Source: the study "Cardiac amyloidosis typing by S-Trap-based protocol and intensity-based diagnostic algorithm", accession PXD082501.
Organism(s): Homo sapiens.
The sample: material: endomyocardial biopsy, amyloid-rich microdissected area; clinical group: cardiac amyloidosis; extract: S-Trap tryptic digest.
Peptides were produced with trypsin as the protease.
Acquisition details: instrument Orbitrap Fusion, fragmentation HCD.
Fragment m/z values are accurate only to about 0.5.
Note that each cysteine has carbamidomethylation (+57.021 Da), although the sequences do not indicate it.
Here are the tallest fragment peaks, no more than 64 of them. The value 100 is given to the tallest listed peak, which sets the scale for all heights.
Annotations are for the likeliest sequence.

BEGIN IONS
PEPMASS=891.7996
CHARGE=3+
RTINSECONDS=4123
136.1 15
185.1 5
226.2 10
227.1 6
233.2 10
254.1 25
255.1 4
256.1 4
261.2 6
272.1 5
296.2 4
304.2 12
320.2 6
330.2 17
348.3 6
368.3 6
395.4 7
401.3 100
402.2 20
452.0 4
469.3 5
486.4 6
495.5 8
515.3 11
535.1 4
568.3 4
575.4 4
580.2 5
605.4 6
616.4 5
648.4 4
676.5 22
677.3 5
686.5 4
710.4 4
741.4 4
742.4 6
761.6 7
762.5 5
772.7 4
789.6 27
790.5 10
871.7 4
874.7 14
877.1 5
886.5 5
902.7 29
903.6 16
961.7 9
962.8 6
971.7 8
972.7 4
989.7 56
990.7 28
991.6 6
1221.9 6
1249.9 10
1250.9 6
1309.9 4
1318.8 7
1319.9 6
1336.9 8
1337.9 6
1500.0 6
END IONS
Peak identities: 304.2 [y2], 401.3 [y3], 515.3 [y4], 616.4 [y5], 320.2 [b2], 605.4 [b5], 676.5 [b6], 789.6 [b7], 395.4 [b7++], 902.7 [b8], 452.0 [b8++], 989.7 [b9], 495.5 [b9++], 1249.9 [b11], 1336.9 [b12], 1500.0 [b13], 1318.8 [b12-H2O], 761.6 [a7], 874.7 [a8], 961.7 [a9], 136.1 [imm Y], 402.2 [y3 M+1], 677.3 [b6 M+1], 790.5 [b7 M+1], 903.6 [b8 M+1], 990.7 [b9 M+1], 1250.9 [b11 M+1], 1319.9 [b12-H2O M+1]
Plausible peptides:
1. RYTIAALLSPYSYSTTAVVTNPK(fo)E, probability 90%
Molecular formula: C121H189N29O39
Monoisotopic mass: 2672.3697 Da
Error: +2.7 ppm
Intensity explained: 68%
Source protein: Transthyretin (TTR, P02766)
Position in protein: 124-147
Organism: Homo sapiens
Measured neutral mass: 2672.377 Da